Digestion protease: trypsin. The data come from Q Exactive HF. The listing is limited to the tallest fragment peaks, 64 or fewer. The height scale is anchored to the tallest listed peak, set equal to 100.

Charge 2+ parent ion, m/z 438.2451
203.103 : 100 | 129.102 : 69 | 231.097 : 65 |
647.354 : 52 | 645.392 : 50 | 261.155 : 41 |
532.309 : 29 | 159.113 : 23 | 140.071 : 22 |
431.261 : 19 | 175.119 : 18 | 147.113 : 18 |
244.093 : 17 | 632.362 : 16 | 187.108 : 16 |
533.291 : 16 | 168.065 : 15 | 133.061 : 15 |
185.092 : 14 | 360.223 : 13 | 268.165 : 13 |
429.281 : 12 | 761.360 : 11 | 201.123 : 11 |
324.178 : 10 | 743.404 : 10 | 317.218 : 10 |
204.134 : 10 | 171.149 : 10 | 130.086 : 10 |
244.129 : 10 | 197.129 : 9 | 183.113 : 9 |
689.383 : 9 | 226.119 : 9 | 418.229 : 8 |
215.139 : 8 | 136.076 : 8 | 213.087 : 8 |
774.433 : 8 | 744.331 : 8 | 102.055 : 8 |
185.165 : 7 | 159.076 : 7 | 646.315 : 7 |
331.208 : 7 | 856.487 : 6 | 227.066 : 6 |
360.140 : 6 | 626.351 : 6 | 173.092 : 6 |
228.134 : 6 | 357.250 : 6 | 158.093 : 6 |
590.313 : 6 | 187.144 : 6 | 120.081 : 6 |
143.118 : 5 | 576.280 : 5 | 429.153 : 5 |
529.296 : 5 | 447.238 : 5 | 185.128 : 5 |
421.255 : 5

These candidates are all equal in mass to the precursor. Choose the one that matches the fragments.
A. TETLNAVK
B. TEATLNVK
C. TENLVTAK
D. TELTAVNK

Answer: D

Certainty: confident
Fragment matches: 203.103 -> a2+, 129.102 -> y1-H2O+, 231.097 -> b2+, 645.392 -> y6+, 261.155 -> y2+, 532.309 -> y5+, 431.261 -> y4+, 147.113 -> y1+, 360.223 -> y3+, 130.086 -> y1-NH3+, 244.129 -> y2-NH3+, 213.087 -> b2-H2O+, 774.433 -> y7+, 102.055 -> Imm-E